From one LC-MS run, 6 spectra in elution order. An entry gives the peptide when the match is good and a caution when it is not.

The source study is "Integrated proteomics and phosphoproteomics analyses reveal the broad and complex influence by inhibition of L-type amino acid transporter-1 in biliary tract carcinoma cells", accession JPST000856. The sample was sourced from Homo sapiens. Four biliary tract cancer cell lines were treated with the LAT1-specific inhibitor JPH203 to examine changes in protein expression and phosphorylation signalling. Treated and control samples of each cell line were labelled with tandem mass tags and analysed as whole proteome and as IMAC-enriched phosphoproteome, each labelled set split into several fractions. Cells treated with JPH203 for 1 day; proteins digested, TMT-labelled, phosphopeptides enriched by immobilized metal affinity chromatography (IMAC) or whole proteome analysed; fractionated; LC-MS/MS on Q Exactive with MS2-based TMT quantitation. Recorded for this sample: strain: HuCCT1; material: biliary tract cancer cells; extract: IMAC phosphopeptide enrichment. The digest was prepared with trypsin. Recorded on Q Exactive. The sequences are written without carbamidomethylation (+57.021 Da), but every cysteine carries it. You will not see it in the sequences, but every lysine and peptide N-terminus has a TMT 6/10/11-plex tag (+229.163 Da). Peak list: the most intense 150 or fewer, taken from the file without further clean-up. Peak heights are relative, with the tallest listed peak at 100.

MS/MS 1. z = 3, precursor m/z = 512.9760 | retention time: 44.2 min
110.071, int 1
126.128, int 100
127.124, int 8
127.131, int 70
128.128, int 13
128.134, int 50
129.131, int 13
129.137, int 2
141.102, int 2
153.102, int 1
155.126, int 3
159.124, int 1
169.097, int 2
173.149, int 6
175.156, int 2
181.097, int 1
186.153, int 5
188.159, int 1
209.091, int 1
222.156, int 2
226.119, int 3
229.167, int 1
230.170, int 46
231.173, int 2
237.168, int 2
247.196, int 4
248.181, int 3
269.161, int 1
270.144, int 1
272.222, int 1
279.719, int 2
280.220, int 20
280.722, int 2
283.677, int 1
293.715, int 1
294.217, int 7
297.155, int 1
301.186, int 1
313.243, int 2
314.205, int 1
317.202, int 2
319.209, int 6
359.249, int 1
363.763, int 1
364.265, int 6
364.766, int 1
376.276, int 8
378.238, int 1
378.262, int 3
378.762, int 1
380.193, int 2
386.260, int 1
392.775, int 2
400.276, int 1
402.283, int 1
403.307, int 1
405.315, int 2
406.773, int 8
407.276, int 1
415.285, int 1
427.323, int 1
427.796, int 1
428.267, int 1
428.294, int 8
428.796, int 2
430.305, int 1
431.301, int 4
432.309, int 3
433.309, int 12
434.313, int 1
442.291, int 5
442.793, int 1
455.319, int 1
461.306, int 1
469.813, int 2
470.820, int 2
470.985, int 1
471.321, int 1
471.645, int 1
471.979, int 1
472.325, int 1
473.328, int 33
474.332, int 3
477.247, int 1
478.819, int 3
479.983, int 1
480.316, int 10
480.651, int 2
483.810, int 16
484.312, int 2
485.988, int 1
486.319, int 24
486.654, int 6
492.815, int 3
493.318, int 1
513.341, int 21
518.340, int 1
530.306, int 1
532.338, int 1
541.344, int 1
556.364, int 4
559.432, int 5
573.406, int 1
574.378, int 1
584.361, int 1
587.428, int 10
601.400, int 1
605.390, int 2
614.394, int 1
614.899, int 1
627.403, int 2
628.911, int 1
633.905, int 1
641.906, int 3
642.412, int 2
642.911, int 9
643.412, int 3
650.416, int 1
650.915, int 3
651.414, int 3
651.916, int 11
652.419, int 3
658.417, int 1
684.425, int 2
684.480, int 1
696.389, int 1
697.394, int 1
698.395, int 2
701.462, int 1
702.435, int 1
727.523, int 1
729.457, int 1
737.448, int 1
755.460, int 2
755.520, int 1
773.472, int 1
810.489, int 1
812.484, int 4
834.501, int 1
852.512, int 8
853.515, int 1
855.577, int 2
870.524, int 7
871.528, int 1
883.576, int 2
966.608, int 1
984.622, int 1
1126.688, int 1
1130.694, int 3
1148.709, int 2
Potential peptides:
1. KPAGAT(+79.97)PK - very strong, 99%
Modified residues: phosphorylation on T6
Bond coverage: 7 of 7
Protein's organism: Homo sapiens
Annotation: 126.128: reporter, 127.124: reporter, 127.131: reporter, 128.128: reporter, 128.134: reporter, 129.131: reporter, 129.137: reporter, 226.119: internal-PAG, 230.170: intact tag, 231.173: intact tag iso1, 237.168: y2(2+), 294.217: b1(2+), 297.155: internal-PAGA, 314.205: y4-H3PO4(2+), 359.249: y1-NH3, 376.276: y1, 378.238: y6-H3PO4(2+), 378.262: b3(2+), 378.762: b3(2+) iso1, 406.773: b4(2+), 407.276: b4(2+) iso1, 442.291: b5(2+), 442.793: b5(2+) iso1, 455.319: y2-H2O, 473.328: y2, 474.332: y2 iso1, 480.316: precursor-H3PO4(3+), 480.651: precursor-H3PO4(3+) iso1, 483.810: b6-H3PO4(2+), 484.312: b6-H3PO4(2+) iso1, 532.338: b7-H3PO4(2+), 556.364: y3-H3PO4, 559.432: a1, 587.428: b1, 627.403: y4-H3PO4, 684.425: y5-H3PO4, 684.480: b2, 727.523: a3, 755.460: y6-H3PO4, 755.520: b3, 852.512: y7-H3PO4, 853.515: y7-H3PO4 iso1, 855.577: a5, 883.576: b5, 966.608: b6-H3PO4

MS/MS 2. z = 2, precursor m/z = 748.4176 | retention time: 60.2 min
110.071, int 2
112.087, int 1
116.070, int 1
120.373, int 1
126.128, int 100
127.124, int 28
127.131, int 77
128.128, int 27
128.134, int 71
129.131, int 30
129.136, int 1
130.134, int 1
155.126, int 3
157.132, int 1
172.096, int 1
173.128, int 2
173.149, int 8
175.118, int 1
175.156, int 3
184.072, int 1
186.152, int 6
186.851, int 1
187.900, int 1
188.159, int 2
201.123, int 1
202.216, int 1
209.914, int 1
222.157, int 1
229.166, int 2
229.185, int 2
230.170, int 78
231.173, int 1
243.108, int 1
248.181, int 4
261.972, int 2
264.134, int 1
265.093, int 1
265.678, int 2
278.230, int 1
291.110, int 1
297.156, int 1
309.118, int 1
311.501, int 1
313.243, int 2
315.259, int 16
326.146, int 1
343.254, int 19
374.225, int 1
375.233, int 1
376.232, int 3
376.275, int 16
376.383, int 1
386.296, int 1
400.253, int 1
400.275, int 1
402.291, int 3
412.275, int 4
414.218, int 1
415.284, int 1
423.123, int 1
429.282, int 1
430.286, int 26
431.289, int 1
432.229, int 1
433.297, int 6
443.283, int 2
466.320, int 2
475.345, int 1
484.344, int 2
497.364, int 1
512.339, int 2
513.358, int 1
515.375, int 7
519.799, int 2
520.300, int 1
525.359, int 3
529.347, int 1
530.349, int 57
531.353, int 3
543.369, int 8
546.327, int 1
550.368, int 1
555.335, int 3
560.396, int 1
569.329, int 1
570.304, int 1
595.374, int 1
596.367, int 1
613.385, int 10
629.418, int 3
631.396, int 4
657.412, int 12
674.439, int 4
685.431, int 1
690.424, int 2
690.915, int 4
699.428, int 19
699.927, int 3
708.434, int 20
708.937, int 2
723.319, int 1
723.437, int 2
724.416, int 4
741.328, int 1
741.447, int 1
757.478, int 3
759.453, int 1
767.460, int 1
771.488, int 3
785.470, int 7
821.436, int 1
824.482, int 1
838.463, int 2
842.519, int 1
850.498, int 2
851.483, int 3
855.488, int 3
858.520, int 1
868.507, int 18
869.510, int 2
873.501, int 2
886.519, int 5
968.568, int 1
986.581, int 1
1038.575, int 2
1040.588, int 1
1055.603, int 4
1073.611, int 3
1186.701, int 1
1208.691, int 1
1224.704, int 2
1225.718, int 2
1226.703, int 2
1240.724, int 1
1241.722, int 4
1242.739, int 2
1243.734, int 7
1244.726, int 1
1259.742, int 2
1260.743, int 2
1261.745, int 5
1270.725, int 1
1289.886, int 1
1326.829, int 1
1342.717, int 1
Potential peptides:
1. ISINQT(+79.97)PGK - very strong, 99%
Modified residues: phosphorylation on T6
Bond coverage: 8 of 8
Protein's organism: Homo sapiens
Annotation: 126.128: reporter, 127.124: reporter, 127.131: reporter, 128.128: reporter, 128.134: reporter, 129.131: reporter, 129.136: reporter, 130.134: reporter, 173.128: internal-SI-CO, 201.123: internal-SI, 230.170: intact tag, 231.173: intact tag iso1, 243.108: internal-NQ, 315.259: a1, 343.254: b1, 376.275: y1, 402.291: a2, 412.275: b2-H2O, 415.284: y2-H2O, 430.286: b2, 431.289: b2 iso1, 433.297: y2, 512.339: y3-H2O, 515.375: a3, 525.359: b3-H2O, 530.349: y3, 531.353: y3 iso1, 543.369: b3, 613.385: y4-H3PO4, 629.418: a4, 657.412: b4, 699.428: precursor-H3PO4(2+), 699.927: precursor-H3PO4(2+) iso1, 741.447: y5-H3PO4, 757.478: a5, 767.460: b5-H2O, 785.470: b5, 855.488: y6-H3PO4, 868.507: b6-H3PO4, 869.510: b6-H3PO4 iso1, 968.568: y7-H3PO4, 1055.603: y8-H3PO4

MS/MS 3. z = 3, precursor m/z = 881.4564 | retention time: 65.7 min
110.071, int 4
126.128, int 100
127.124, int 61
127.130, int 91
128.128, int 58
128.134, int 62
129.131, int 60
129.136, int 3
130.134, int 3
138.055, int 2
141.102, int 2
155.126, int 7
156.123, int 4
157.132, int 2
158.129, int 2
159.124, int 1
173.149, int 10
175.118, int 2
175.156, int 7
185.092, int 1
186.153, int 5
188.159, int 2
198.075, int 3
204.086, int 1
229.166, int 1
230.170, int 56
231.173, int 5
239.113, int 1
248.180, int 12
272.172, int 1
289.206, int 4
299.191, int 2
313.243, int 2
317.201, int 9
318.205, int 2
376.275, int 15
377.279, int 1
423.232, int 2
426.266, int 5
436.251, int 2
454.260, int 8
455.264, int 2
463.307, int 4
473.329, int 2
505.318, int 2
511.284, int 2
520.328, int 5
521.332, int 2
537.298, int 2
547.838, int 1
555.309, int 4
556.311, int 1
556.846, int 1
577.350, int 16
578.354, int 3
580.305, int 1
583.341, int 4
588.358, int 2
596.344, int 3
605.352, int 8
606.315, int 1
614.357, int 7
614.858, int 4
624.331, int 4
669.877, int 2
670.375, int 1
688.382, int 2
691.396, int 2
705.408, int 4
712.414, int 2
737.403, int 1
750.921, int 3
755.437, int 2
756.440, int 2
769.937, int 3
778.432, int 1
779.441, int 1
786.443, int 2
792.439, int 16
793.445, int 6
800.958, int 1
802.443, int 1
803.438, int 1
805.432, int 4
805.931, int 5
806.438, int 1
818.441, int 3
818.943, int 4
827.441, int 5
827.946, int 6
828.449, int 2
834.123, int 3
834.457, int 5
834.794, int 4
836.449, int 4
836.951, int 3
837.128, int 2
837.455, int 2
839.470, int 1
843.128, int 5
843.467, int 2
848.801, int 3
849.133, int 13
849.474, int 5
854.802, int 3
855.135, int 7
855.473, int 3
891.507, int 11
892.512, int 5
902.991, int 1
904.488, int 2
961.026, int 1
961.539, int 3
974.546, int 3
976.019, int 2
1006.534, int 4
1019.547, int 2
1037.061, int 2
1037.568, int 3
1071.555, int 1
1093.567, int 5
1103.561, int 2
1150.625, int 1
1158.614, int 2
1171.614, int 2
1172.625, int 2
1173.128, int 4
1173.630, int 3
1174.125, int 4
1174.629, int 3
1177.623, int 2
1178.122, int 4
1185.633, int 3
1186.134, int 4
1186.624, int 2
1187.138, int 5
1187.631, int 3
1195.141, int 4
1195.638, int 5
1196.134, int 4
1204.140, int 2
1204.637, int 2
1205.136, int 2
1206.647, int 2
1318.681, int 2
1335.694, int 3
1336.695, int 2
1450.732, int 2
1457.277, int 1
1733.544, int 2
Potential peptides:
1. SHTS(+79.97)LKDELSDVSQGGSK - strong, 95%
Modified residues: phosphorylation on S4
Bond coverage: 17 of 17
Annotation: 110.071: Imm-H, 126.128: reporter, 127.124: reporter, 127.130: reporter, 128.128: reporter, 128.134: reporter, 129.131: reporter, 129.136: reporter, 130.134: reporter, 230.170: intact tag, 231.173: intact tag iso1, 289.206: a1, 317.201: b1, 318.205: b1 iso1, 376.275: y1, 377.279: y1 iso1, 426.266: a2, 436.251: b2-H2O, 454.260: b2, 455.264: b2 iso1, 463.307: y2, 520.328: y3, 521.332: y3 iso1, 537.298: b3-H2O, 547.838: b6-H3PO4(2+), 555.309: b3, 556.311: b3 iso1, 577.350: y4, 578.354: y4 iso1, 605.352: b7-H3PO4(2+), 624.331: b4-H3PO4, 669.877: b8-H3PO4(2+), 670.375: b8-H3PO4(2+) iso1, 688.382: y5-NH3, 705.408: y5, 769.937: b10-H3PO4(2+), 792.439: y6, 793.445: y6 iso1, 827.441: b11-H3PO4(2+), 827.946: b11-H3PO4(2+) iso1, 828.449: b11-H3PO4(2+) iso2, 848.801: precursor-H3PO4(3+), 891.507: y7, 892.512: y7 iso1, 904.488: y13(2+), 961.026: y14(2+), 1006.534: y8, 1093.567: y9, 1206.647: y10, 1335.694: y11, 1336.695: y11 iso1, 1450.732: y12

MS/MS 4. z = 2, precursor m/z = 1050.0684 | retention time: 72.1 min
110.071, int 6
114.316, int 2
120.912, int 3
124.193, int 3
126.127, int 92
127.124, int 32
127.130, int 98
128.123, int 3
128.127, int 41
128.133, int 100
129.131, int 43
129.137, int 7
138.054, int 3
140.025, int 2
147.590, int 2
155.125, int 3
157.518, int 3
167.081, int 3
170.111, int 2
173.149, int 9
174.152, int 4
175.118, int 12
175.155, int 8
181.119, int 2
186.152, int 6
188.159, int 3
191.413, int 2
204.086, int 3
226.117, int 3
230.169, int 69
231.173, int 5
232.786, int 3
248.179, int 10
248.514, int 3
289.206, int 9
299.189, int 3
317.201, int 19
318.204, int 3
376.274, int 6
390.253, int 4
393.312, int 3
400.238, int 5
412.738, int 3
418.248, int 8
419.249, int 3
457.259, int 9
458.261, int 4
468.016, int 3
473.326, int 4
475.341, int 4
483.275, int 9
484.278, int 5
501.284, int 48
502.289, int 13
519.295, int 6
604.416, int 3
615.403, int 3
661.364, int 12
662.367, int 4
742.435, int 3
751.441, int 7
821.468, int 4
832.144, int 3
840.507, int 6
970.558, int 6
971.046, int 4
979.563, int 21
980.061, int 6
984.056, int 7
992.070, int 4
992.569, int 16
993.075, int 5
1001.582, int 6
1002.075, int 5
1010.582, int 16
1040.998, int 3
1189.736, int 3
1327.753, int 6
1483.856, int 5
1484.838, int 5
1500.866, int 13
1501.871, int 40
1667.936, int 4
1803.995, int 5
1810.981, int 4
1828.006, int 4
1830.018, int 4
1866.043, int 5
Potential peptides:
1. STT(+79.97)PGGTGIKPFLER - strong, 85%
Modified residues: phosphorylation on T3
Bond coverage: 5 of 14
Protein's organism: Homo sapiens
Annotation: 126.127: reporter, 127.124: reporter, 127.130: reporter, 128.123: reporter, 128.127: reporter, 128.133: reporter, 129.131: reporter, 129.137: reporter, 175.118: y1, 230.169: intact tag, 231.173: intact tag iso1, 289.206: a1, 317.201: b1, 318.204: b1 iso1, 390.253: a2, 400.238: b2-H2O, 418.248: b2, 419.249: b2 iso1, 501.284: b3-H3PO4, 502.289: b3-H3PO4 iso1, 661.364: y5, 662.367: y5 iso1, 1500.866: y12

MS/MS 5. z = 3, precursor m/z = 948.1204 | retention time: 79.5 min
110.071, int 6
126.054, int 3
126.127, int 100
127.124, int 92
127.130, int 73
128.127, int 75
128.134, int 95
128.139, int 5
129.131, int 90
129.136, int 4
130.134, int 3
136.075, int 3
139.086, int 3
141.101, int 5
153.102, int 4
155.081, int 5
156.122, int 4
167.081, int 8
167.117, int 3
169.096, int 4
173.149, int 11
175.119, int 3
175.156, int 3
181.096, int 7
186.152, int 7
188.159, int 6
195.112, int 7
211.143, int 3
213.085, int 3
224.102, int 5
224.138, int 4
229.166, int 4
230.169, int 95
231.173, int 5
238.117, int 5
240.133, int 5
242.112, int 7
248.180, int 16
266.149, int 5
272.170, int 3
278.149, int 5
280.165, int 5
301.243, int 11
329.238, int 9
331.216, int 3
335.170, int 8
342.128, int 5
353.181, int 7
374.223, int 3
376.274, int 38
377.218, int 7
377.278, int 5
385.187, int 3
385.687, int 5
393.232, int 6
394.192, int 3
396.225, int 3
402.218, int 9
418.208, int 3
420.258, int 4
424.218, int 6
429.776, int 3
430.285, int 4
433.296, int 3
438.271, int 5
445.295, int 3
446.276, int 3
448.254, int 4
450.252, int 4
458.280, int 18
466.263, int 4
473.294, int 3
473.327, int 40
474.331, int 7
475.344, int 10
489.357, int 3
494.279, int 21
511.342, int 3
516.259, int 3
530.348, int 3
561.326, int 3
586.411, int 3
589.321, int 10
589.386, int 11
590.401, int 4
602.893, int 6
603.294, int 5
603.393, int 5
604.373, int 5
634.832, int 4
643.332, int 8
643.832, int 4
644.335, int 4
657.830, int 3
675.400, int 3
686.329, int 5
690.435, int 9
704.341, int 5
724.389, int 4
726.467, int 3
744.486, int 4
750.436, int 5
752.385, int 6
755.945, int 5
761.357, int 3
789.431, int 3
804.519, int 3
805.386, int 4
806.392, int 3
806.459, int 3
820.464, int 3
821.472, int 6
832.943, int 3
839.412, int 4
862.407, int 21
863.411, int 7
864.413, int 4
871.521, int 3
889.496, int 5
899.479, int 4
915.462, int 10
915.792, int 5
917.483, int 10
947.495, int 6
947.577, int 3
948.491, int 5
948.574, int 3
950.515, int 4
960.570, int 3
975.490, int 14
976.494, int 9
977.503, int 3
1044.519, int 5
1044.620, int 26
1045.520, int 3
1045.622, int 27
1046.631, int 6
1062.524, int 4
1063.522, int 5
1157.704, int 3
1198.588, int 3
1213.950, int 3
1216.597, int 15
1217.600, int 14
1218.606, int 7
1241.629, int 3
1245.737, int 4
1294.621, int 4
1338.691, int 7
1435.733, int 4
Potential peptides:
1. VEMYSGS(+79.97)DDDDDFNKLPK - moderate, 75%
2. VEMYS(+79.97)GSDDDDDFNKLPK - very weak, 20%
Protein's organism: Homo sapiens
Annotation under the best match: 126.127: reporter, 127.124: reporter, 127.130: reporter, 128.127: reporter, 128.134: reporter, 128.139: reporter, 129.131: reporter, 129.136: reporter, 130.134: reporter, 136.075: Imm-Y, 230.169: intact tag, 231.173: intact tag iso1, 301.243: a1, 329.238: b1, 376.274: y1, 377.278: y1 iso1, 430.285: a2, 458.280: b2, 473.327: y2, 474.331: y2 iso1, 561.326: a3, 586.411: y3, 589.321: b3, 602.893: y6(2+), 603.393: y6(2+) iso1, 724.389: a4, 752.385: b4, 832.943: y10(2+), 839.412: b5, 915.462: precursor-H3PO4(3+), 915.792: precursor-H3PO4(3+) iso1

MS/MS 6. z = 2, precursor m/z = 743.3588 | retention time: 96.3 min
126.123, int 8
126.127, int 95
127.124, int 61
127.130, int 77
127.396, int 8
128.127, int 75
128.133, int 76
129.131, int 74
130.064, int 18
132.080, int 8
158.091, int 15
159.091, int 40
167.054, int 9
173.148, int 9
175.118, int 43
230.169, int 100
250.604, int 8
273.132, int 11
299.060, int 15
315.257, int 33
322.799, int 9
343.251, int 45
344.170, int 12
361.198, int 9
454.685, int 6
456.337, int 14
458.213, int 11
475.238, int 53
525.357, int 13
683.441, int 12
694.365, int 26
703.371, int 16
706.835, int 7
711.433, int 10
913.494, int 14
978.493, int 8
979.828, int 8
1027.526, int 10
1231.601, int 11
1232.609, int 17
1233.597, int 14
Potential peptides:
1. LLS(+79.97)WSDNWR - strong, 95%
Modified residues: phosphorylation on S3
Bond coverage: 5 of 8
Protein's organism: Homo sapiens
Annotation: 126.123: reporter, 126.127: reporter, 127.124: reporter, 127.130: reporter, 128.127: reporter, 128.133: reporter, 129.131: reporter, 158.091: y1-NH3, 159.091: Imm-W, 175.118: y1, 230.169: intact tag, 315.257: a1, 343.251: b1, 344.170: y2-NH3, 361.198: y2, 456.337: b2, 458.213: y3-NH3, 475.238: y3, 525.357: b3-H3PO4, 694.365: precursor-H3PO4(2+), 711.433: b4-H3PO4, 913.494: b6-H3PO4, 1027.526: b7-H3PO4